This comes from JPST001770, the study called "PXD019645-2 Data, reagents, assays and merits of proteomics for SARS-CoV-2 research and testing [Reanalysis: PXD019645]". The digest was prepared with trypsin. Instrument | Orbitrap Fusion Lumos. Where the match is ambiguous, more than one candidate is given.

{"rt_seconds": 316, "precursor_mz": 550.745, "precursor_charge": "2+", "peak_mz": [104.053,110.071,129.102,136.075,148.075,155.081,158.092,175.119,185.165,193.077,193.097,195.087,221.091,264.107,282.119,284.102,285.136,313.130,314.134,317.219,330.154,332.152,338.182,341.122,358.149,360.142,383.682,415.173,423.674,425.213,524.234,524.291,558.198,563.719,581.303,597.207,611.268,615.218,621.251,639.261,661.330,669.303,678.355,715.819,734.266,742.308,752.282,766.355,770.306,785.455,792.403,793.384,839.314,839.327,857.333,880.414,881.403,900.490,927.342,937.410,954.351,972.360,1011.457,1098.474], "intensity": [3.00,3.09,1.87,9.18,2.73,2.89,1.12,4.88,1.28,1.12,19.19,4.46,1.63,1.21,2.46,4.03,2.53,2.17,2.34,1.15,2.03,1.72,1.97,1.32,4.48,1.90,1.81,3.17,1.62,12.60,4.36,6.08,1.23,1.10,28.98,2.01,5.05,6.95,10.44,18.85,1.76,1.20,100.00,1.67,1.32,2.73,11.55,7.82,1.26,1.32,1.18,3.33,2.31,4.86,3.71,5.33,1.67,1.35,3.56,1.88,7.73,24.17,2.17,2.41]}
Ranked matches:
1. YGNPNYGGMK (0.90)
Modified residues: none; Monoisotopic mass: 1099.4757 Da; Bonds covered: 4 of 9; Measured neutral mass: 1099.475 Da; Residues the ladder does not order: N5-K10
Assigned peaks:
Imm-M: 104.053
y1-18: 129.102
Imm-Y: 136.075
a2: 193.097
b2: 221.091
y7(2+): 383.682
y6: 669.303
y7: 766.355
y8: 880.414
y9: 937.410